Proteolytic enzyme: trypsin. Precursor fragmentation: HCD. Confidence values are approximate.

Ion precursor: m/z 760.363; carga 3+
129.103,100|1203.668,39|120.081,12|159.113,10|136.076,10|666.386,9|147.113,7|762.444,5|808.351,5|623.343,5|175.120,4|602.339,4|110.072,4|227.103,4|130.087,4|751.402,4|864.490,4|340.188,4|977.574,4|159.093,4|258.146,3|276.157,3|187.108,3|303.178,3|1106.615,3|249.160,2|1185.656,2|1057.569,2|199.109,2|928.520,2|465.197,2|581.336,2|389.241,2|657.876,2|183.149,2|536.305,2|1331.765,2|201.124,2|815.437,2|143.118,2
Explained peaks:
| m/z | ion |
|---|---|
| 120.08 | Imm-F |
| 136.08 | Imm-Y |
| 175.12 | y1 |
| 808.35 | y6 |
Best match: VPGTFVPDLTESEVPDEYER, probability 0.60; or KAAAAASIMEEKQEETNNDTK, probability 0.15
Different peptides fit this precursor.
Neutral mass: 2278.067 Da